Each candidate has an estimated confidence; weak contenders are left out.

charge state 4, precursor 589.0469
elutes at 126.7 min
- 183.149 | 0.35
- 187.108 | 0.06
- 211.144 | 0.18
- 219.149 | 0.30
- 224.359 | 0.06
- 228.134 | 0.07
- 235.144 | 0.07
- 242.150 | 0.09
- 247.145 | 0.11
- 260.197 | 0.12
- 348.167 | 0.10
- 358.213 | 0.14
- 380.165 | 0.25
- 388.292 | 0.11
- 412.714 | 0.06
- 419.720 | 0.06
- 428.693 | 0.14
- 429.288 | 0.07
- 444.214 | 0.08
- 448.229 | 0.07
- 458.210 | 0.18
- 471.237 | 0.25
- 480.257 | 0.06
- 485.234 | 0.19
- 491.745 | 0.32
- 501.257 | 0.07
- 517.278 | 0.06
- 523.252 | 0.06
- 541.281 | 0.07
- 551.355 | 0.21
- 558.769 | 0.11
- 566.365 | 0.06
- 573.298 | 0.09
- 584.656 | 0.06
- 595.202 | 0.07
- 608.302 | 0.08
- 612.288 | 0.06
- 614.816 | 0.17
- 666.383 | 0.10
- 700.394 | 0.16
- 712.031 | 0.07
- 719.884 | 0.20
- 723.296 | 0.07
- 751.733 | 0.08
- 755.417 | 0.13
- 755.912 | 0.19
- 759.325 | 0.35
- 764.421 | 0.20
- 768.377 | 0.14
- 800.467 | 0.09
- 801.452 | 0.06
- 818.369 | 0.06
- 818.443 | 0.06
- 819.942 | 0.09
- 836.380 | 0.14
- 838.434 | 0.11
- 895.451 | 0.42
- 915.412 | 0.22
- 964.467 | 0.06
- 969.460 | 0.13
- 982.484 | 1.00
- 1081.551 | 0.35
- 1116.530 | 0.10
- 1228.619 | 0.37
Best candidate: GVAFHQQM[Oxidation]PLFVSGGDDYKIK 0.99
Formula: C107H161N27O31S; Theoretical neutral mass: 2352.1573 Da; Explained intensity: 58%; Source protein: Coatomer subunit alpha (alphaCOP, O77285); Protein's organism: Drosophila melanogaster; Precursor neutral mass: 2352.158 Da; Order not shown by the fragments: G1-A3, F4-Q7, P9-L10, G15-D16, I20-K21
Fragment ions: 982.48 (y9), 895.45 (y8), 1228.62 (y11), 183.15 (int PL-CO), 1081.55 (y10), 491.75 (y9^2+), 219.15 (int FV-CO), 915.41 (b8), 551.36 (y4), 719.88 (y13^2+), 211.14 (int PL), 458.21 (b8^2+), 614.82 (y11^2+), 768.38 (b7), 358.21 (int PLF), 260.20 (y2), 388.29 (y3), 247.15 (int FV), 838.43 (y7), 666.38 (y5), 228.13 (b3), 541.28 (y10^2+), 448.23 (y8^2+), 187.11 (int VS), 480.26 (y13^3+), 419.72 (y7^2+), 964.47 (y9-H2O)

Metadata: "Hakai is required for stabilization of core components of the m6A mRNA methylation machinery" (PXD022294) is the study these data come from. Material from Drosophila melanogaster was analysed. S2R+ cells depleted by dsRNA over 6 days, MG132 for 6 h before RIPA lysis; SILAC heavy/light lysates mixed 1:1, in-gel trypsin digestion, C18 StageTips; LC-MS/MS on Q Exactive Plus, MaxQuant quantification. Recorded for this sample: strain: S2R+; material: cells; genotype: control knockdown (lacZ dsRNA). Digestion of the proteins employed trypsin. The spectra come from Q Exactive Plus, and fragmentation was by HCD.